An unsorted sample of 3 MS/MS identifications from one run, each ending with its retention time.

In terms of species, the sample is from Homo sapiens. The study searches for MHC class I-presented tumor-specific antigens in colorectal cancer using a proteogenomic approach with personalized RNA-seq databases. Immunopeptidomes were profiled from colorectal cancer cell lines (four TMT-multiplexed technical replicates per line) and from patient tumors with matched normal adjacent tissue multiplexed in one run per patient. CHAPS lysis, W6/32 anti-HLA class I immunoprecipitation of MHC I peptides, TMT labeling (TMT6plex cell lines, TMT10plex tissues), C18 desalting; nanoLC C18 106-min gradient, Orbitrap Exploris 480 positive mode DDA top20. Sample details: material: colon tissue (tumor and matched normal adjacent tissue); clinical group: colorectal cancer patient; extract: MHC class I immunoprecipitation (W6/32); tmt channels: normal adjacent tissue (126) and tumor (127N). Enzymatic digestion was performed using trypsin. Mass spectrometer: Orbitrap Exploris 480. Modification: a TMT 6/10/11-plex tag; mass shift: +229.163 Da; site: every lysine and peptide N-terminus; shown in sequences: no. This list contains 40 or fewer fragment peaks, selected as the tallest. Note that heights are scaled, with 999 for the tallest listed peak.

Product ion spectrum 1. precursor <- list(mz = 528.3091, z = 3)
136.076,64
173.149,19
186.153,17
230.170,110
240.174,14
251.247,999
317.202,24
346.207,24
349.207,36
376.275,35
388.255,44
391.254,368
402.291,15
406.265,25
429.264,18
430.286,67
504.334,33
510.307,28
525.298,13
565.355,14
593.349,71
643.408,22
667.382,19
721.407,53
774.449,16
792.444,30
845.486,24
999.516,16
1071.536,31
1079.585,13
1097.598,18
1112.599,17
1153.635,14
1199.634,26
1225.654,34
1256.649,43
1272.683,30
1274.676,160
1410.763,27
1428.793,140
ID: SLYQAMRQK
Confidence in the match: firm, 99%
Interpreted peaks: 230.170 = tag ion, 593.349 = b3, 430.286 = b2, 136.076 = immonium Y, 721.407 = b4, 376.275 = y1, 504.334 = y2, 792.444 = b5, 845.486 = y5-NH3, 317.202 = b1, 643.408 = y3-NH3, 402.291 = a2, 565.355 = a3, 1153.635 = y7, 1079.585 = b7
tR = 66.1 min

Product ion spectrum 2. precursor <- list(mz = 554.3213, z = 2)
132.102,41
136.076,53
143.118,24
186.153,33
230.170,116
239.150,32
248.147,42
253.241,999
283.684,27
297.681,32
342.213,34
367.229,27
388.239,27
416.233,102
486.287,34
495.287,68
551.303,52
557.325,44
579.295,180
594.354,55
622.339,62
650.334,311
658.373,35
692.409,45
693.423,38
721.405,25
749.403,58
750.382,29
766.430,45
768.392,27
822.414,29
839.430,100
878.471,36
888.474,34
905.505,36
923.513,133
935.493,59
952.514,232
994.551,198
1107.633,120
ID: GEYAVRAI
Confidence in the match: firm, 99%
Interpreted peaks: 650.334 = b4, 579.295 = b3, 1107.633 = p, 230.170 = tag ion, 416.233 = b2, 622.339 = a4, 749.403 = b5, 136.076 = immonium Y, 551.303 = a3, 692.409 = y6, 132.102 = y1, 905.505 = b6, 888.474 = b6-NH3, 342.213 = y3-NH3, 388.239 = a2, 721.405 = a5
tR = 62.0 min

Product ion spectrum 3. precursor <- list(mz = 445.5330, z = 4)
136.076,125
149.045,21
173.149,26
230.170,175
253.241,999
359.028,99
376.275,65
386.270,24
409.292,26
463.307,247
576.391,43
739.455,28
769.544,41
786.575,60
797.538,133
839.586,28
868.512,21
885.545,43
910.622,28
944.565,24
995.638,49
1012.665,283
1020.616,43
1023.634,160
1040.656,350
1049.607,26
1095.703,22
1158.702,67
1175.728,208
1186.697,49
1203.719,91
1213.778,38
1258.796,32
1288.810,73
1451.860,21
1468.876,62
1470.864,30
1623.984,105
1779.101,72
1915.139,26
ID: RAKPEYISK
Confidence in the match: firm, 99%
Interpreted peaks: 1040.656 = b5, 1012.665 = a5, 463.307 = y2, 1175.728 = a6, 230.170 = tag ion, 1023.634 = b5-NH3, 797.538 = b3-NH3, 136.076 = immonium Y, 1203.719 = b6, 1779.101 = p, 376.275 = y1, 786.575 = a3, 1186.697 = b6-NH3, 576.391 = y3, 739.455 = y4, 386.270 = b1
tR = 44.7 min